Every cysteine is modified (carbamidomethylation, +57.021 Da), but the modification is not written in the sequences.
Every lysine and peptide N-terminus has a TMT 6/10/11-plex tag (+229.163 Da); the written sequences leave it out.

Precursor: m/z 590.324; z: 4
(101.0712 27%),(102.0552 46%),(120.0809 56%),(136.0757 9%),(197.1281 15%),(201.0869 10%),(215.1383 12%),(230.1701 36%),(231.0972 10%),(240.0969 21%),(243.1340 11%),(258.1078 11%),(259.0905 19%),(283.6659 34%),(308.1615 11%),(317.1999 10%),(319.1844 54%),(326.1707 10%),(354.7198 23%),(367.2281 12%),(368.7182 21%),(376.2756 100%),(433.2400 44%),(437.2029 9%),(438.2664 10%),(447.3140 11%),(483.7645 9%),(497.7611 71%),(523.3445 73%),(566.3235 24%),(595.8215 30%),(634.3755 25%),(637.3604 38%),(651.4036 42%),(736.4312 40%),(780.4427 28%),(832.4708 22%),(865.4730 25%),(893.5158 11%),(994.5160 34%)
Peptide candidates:
1. HAQAVEELTEQLEQFK, 0.99
Modifications: only the fixed ones; Chemical formula: C99[13C]8H170N24[15N]2O33; Theoretical neutral mass: 2357.2633 Da; Matched intensity: 88%; Bond coverage: 11 of 15; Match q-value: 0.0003; Species: Homo sapiens; Observed mass: 2357.267 Da
Peak identities:
101.0712,imm(Q)
102.0552,imm(E)
120.0809,imm(F)
197.1281,internal-LT-18
215.1383,internal-LT
230.1701,cleaved tag
231.0972,internal-TE
240.0969,internal-EQ-18
243.1340,internal-EL
258.1078,internal-EQ
259.0905,internal-EE
283.6659,b3^2
319.1844,b4^2
367.2281,b1
368.7182,b5^2
376.2756,y1
433.2400,b6^2
438.2664,b2
497.7611,b7^2
523.3445,y2
566.3235,b3
595.8215,b9-18^2
634.3755,y3-17
637.3604,b4
651.4036,y3
736.4312,b5
780.4427,y4
865.4730,b6
994.5160,b7

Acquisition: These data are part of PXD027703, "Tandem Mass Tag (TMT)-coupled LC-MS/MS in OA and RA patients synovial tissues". Sample organism: Homo sapiens. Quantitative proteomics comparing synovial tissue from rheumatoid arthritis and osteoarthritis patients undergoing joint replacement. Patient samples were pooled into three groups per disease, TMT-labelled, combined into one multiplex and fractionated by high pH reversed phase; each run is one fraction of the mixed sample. Sample details: run type: fraction series; material: synovial tissue; mixed groups: rheumatoid arthritis pools and osteoarthritis pools; extract: high pH reversed-phase peptide fraction. Proteolysis: trypsin. Acquisition details: instrument Q Exactive, fragmentation HCD.